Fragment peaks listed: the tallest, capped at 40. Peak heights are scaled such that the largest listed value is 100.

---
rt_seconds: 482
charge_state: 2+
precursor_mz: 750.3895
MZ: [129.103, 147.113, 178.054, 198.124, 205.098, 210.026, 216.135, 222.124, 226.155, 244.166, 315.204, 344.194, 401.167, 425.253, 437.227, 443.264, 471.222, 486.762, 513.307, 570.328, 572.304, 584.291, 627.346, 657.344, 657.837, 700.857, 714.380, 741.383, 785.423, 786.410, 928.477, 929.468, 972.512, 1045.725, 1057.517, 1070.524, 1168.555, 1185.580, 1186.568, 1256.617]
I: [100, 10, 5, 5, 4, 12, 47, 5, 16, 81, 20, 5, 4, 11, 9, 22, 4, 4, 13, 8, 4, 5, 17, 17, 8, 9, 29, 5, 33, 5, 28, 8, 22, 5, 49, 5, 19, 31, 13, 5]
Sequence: VSKQEE(+14.02)ASGGPTAPK 90%
Chemical formula: C63H106N18O24
Mass error: +1.1 ppm
Share of listed intensity explained: 87%
Bonds covered: 13 of 14
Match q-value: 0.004
Protein: Vasodilator-stimulated phosphoprotein (VASP, P50552)
Protein positions: 238-252
Organism: Homo sapiens
Measured neutral mass: 1498.764 Da
Residues the ladder does not order: P11-T12
Annotation:
- y_1-H2O+, 129.10
- y_1+, 147.11
- int(SK-H2O), 198.12
- int(SK), 216.14
- y_2-H2O+, 226.16
- y_2+, 244.17
- b_3+, 315.20
- int(SKQ), 344.19
- int(QEE(+14.02)), 401.17
- b_4-H2O+, 425.25
- b_8++, 437.23
- b_4+, 443.26
- y_5+, 513.31
- y_6+, 570.33
- b_5+, 572.30
- b_12-H2O++, 584.29
- y_7+, 627.35
- y_13++, 657.34
- y_14++, 700.86
- y_8+, 714.38
- precursor-H2O++, 741.38
- y_9+, 785.42
- b_7+, 786.41
- y_10+, 928.48
- y_11+, 1057.52
- b_12-NH3+, 1168.56
- b_12+, 1185.58
- b_13+, 1256.62

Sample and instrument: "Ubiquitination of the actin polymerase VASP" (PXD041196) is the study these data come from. In terms of species, the sample is from Homo sapiens. Recorded for this sample: strain: HEK293; material: immunoprecipitated Myc-VASP gel band; genotype: overexpression of Myc-tagged human VASP; treatment: MG-132; dose: 10 µM; time: 1 h; extract: Myc immunoprecipitation. Enzymatic digestion was performed using trypsin. Measured on Q Exactive HF (HCD).